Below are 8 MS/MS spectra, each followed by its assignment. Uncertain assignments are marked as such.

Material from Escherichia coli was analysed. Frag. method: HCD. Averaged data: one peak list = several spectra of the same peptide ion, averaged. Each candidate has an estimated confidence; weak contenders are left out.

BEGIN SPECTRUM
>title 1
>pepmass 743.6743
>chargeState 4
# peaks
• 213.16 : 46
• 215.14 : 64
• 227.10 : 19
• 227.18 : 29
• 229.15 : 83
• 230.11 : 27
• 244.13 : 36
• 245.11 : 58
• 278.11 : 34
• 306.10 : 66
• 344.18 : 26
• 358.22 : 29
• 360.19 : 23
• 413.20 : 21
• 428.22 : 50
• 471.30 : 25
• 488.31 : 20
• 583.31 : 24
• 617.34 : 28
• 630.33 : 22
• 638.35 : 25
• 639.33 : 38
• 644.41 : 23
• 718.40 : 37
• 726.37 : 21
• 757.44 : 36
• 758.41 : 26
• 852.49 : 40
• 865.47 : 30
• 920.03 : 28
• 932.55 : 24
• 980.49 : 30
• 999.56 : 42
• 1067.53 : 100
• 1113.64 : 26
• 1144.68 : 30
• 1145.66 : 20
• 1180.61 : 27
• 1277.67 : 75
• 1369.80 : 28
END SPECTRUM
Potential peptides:
1) VISGLLEIYRPLLNLPLSDFTELVEK, probability 90%
Modified residues: none
Ion assignments: 488.31 (y4) | 617.34 (y5) | 718.40 (y6) | 865.47 (y7) | 980.49 (y8) | 1067.53 (y9) | 1180.61 (y10) | 1277.67 (y11) | 639.33 (y11++) | 213.16 (b2) | 1144.68 (b10) | 630.33 (y11-H2O++) | 344.18 (int TEL) | 413.20 (int PLSD) | 1145.66 (b10 13C)

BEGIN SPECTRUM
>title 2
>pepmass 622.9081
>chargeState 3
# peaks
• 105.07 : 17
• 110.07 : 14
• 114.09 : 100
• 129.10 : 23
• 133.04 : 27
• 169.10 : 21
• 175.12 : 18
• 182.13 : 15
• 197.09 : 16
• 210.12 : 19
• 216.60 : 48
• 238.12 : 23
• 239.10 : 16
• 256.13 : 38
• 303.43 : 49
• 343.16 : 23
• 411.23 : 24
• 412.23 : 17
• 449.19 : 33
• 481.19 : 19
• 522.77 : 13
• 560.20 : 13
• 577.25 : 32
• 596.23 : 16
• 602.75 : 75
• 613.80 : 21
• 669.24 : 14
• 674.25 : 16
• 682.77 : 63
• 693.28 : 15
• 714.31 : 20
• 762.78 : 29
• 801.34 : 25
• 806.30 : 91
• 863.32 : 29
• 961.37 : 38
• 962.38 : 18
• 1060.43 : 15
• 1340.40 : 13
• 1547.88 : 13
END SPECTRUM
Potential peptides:
1) (ac)-VNSC(cam)C(cam)GSVC(cam)SHQGC(cam)GR, probability 99%
Modified residues: acetylation on the N-terminus, carbamidomethylation on C4, carbamidomethylation on C5, carbamidomethylation on C9 and carbamidomethylation on C14
Ion assignments: 175.12 (y1) | 449.19 (y4) | 577.25 (y5) | 714.31 (y6) | 801.34 (y7) | 961.37 (y8) | 481.19 (y8++) | 1060.43 (y9) | 602.75 (y11++) | 682.77 (y12++) | 762.78 (y13++) | 806.30 (y14++) | 863.32 (y15++) | 256.13 (b2) | 343.16 (b3) | 674.25 (y12-NH3++) | 238.12 (b2-H2O) | 239.10 (b2-NH3) | 114.09 (a1) | 110.07 (Imm-H) | 133.04 (Imm-C(cam)) | 962.38 (y8 13C)

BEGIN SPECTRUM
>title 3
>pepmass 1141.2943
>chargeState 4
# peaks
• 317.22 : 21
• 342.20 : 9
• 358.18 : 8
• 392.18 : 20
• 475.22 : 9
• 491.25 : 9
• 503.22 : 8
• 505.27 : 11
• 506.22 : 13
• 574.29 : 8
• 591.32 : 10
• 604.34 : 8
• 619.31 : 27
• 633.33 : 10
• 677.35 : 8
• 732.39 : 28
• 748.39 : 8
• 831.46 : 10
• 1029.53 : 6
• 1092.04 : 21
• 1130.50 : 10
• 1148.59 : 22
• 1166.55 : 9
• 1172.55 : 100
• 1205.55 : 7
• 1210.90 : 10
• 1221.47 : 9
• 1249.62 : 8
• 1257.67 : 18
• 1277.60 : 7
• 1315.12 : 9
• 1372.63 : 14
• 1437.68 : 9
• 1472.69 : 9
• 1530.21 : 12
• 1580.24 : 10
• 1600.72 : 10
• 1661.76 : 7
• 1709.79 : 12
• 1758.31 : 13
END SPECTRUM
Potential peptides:
1) VQYDLIVTN(deam)PPYVDAEDMSDLPNEYRHEPELGLASGTDGLK, probability 90%
Modified residues: deamidation on N9
Protein match: Ribosomal protein uL3 glutamine methyltransferase (prmB, P39199)
Ion assignments: 317.22 (y3) | 677.35 (y7) | 748.39 (y8) | 1257.67 (y13) | 1092.04 (y20++) | 1148.59 (y21++) | 1249.62 (y23++) | 1315.12 (y24++) | 1372.63 (y25++) | 1472.69 (y27++) | 1530.21 (y28++) | 1709.79 (y31++) | 1758.31 (y32++) | 1172.55 (y32+++) | 1210.90 (y33+++) | 1277.60 (y35+++) | 506.22 (b4) | 619.31 (b5) | 732.39 (b6) | 831.46 (b7) | 1029.53 (b9-H2O) | 1580.24 (b27-NH3++) | 591.32 (a5) | 342.20 (int DLI) | 358.18 (int PPY) | 392.18 (int YDL) | 475.22 (int PYVD) | 505.27 (int YDLI)

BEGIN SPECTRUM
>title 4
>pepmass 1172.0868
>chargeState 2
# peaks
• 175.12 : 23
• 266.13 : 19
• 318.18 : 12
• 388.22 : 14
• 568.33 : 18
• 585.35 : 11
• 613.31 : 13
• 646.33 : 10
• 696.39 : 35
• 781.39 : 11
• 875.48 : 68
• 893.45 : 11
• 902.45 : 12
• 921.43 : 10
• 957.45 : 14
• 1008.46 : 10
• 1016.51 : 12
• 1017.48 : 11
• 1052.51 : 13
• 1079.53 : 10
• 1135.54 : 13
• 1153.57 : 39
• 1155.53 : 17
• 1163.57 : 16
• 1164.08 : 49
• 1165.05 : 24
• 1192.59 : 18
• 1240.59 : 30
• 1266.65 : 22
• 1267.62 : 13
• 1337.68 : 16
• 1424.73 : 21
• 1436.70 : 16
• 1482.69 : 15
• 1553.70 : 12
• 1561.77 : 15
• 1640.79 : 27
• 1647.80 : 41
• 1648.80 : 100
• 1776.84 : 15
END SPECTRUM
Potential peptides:
1) VFALHQPDAVMHLAAESHVDR, probability 90%
Modified residues: none
Ion assignments: 175.12 (y1) | 613.31 (y5) | 1647.80 (y15) | 318.18 (b3) | 568.33 (b5) | 696.39 (b6) | 1192.59 (b11-NH3) | 1163.57 (prec-NH3++)

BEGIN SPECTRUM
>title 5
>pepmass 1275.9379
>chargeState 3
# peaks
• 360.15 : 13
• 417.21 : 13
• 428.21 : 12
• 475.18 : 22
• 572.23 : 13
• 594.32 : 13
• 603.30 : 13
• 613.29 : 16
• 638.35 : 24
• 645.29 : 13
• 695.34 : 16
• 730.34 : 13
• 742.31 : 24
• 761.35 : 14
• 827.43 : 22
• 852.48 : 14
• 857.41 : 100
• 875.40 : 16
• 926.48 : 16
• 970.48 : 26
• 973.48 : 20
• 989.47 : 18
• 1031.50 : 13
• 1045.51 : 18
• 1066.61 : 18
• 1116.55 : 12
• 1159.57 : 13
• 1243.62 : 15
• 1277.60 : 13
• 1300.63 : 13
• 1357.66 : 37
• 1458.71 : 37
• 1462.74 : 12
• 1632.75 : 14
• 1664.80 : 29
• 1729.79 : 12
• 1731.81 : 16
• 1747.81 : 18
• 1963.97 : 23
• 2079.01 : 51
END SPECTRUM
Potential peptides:
1) VFTSWTGGGAAASRLSDWLDPASTGAQFIDGLDSGGGTP, probability 60%
2) other, probability 40%
Ion assignments: 1747.81 (y19) | 1462.74 (b15) | 1664.80 (b17) | 1963.97 (b19) | 2079.01 (b20) | 572.23 (y7-H2O) | 1632.75 (y18-H2O) | 1729.79 (y19-H2O) | 1458.71 (y30-NH3++) | 417.21 (b4-H2O) | 603.30 (b5-H2O) | 761.35 (b7-H2O) | 973.48 (b19-H2O++) | 1031.50 (b20-NH3++)

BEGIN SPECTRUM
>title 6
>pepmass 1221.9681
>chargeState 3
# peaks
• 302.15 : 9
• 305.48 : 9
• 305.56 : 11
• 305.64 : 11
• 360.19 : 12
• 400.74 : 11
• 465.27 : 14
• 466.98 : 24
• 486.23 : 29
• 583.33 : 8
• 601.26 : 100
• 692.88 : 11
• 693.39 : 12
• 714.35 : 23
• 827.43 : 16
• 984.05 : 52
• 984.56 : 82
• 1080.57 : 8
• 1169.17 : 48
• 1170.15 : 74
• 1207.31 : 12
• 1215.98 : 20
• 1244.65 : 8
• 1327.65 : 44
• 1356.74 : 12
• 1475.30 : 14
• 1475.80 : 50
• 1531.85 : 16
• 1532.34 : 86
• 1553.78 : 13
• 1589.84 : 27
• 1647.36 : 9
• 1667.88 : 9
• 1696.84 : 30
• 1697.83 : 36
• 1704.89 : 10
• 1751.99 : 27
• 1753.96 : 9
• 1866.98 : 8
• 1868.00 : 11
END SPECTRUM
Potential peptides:
1) VRDDDIPGLVMDGVVDLGIIGEN(deam)VLEEELLNRR, probability 85%
2) other, probability 15%
Modified residues: deamidation on N23
Protein match: ATP phosphoribosyltransferase (hisG, P60757)
Ion assignments: 400.74 (y6++) | 465.27 (y7++) | 693.39 (y11++) | 984.56 (y17++) | 1475.80 (y27++) | 1532.34 (y28++) | 1589.84 (y29++) | 1647.36 (y30++) | 1704.89 (y31++) | 486.23 (b4) | 601.26 (b5) | 714.35 (b6) | 1080.57 (b10) | 1696.84 (b16) | 1553.78 (b29++) | 1667.88 (y14-NH3) | 1215.98 (prec-H2O+++) | 1697.83 (b16 13C)

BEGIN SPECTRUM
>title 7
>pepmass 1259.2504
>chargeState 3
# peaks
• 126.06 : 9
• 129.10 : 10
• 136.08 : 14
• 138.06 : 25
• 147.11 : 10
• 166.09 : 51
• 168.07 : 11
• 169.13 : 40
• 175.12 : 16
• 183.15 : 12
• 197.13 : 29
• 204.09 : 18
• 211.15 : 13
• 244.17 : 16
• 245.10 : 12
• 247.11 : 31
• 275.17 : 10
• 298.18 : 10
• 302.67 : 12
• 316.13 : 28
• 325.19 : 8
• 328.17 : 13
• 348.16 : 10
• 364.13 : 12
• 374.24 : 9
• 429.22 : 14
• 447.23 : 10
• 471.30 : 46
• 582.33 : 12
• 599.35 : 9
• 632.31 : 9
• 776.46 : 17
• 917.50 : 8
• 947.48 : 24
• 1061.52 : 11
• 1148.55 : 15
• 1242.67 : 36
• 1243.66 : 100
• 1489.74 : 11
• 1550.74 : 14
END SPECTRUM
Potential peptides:
1) VM(ox)SIASAEQN(deam)YLAFNTGN(deam)KDNPLMSNPAFWEAAR, probability 15%
2) VM(ox)SIASAEQNYLAFN(deam)TGN(deam)KDNPLMSNPAFWEAAR, probability 15%
3) VM(ox)SIASAEQN(deam)YLAFN(deam)TGNKDNPLMSNPAFWEAAR, probability 15%
4) VM(ox)SIASAEQNYLAFNTGN(deam)KDN(deam)PLMSNPAFWEAAR, probability 15%
5) other, probability 40%
Positional isomers that this scan does not fully resolve.
Ion assignments, assuming the first: 175.12 (y1) | 632.31 (y5) | 947.48 (y8) | 1061.52 (y9) | 1148.55 (y10) | 1489.74 (y13) | 1550.74 (y27++) | 247.11 (b2) | 447.23 (b4) | 316.13 (b3-H2O) | 429.22 (b4-H2O) | 325.19 (int NPL) | 348.16 (int M(ox)SI) | 136.08 (Imm-Y)

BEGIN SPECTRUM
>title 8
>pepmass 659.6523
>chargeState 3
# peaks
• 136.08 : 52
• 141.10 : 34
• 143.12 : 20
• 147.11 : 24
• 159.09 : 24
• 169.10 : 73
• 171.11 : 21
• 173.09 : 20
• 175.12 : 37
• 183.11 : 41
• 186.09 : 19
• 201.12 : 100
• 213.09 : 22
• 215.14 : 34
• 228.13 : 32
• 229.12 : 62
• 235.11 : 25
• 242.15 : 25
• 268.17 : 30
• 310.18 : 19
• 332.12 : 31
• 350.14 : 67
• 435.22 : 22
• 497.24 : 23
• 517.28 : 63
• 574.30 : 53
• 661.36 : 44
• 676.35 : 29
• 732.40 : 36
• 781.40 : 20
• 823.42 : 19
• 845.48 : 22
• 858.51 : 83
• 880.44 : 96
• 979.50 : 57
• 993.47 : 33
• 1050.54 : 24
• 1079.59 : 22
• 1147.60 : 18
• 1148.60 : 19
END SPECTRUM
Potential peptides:
1) VEVAGWVEDPNTYPMAAK, probability 60%
2) other, probability 40%
Ion assignments: 147.11 (y1) | 517.28 (y5) | 781.40 (y7) | 229.12 (b2) | 310.18 (b3-H2O) | 201.12 (a2) | 228.13 (int VAG) | 136.08 (Imm-Y) | 159.09 (Imm-W)